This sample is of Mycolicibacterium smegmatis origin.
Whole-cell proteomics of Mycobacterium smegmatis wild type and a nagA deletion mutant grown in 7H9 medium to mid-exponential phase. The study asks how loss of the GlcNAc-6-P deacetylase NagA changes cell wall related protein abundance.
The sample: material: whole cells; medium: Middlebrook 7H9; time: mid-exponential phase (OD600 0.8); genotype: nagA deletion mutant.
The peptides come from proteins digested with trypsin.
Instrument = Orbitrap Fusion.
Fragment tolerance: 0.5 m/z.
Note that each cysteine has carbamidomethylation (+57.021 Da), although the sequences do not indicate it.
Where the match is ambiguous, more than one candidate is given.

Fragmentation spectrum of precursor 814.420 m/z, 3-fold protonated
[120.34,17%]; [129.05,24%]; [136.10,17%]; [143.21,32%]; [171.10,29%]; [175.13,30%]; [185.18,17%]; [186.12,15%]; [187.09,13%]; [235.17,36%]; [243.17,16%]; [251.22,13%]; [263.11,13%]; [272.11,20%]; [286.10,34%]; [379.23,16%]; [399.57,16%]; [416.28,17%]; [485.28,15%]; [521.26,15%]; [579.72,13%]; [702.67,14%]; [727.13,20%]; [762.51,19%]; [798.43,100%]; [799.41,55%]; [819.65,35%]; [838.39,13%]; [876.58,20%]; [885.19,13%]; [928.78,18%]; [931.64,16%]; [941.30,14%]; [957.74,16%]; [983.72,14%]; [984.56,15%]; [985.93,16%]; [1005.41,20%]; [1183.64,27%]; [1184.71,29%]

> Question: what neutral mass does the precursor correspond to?
M = (m/z − 1.00728) × 3 = 2440.238 Da.

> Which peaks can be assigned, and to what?
175.13  y1 +R
272.11  y2 +P
798.43  y7
1183.64  y11
727.13  y14++ +GLV
485.28  y14+++
762.51  y15++ +A
819.65  y16++ +N
1005.41  y19++ +EEL
171.10  b2 +VA
286.10  b3 +D
931.64  y18-H2O++
143.21  a2
799.41  y7 13C

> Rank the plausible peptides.
VADFEELNAGLVAEGKPPFANPR (0.99)

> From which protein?
DNA ligase A (ligA, A0QUW7), residues 197 to 219.

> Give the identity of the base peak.
The annotation at m/z 798.43 is y7, which stands for the last 7 residues (PPFANPR), charge 1+.